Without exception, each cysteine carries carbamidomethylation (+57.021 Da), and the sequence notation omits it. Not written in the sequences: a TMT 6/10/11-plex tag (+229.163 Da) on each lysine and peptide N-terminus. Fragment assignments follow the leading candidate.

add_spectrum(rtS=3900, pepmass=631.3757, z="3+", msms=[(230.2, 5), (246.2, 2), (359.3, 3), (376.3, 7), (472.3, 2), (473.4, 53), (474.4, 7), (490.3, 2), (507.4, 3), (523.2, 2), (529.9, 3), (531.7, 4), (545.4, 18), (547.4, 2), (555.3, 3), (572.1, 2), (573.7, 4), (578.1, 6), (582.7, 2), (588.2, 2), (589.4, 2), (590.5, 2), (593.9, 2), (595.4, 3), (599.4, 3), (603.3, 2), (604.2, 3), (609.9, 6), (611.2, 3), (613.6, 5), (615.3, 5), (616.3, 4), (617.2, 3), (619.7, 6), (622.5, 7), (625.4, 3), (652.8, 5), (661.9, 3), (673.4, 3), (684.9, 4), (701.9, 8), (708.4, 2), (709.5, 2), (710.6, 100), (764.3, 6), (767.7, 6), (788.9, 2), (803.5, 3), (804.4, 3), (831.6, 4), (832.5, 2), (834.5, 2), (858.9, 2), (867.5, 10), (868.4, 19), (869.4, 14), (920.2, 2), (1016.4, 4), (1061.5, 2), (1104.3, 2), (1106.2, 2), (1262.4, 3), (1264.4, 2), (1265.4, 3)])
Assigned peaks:
376.3 y1+
473.4 y2+
588.2 y3+
529.9 y5++
673.4 y8++
767.7 y10++
490.3 b2+
547.4 b3+
834.5 b6+
710.6 b9++
472.3 b2-H2O+
First choice: EMGSLSIKDPK
Match probability: 0.99
Alternative assignments: none in contention
Modified residues: only the fixed ones
Molecular formula: C75[13C]12H149N16[15N]3O24S
Theoretical neutral mass: 1891.1057 Da
Precursor error: -0.2 ppm
Explained intensity: 44%
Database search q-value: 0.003
Protein: Serine/threonine-protein kinase 10 (STK10, O94804)
Residues: 511-521
Protein's organism: Homo sapiens
Neutral mass: 1891.105 Da

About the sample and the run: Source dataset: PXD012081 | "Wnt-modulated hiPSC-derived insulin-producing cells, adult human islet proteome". Material from Homo sapiens was analysed. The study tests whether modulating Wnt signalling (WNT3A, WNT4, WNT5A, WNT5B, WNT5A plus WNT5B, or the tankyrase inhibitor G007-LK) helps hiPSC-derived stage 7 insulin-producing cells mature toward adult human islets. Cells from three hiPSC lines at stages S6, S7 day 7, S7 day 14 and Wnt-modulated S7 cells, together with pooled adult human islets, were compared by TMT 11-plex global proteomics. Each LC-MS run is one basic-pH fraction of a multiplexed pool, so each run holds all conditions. Conditions of this sample: run type: fraction series; material: hiPSC-derived pancreatic endocrine cells and adult pancreatic islets (mixed in TMT pool); extract: basic pH reversed-phase peptide fraction. enzyme=trypsin. How were the spectra acquired? On Orbitrap Fusion, using CID. Fragment m/z values are accurate only to about 0.5.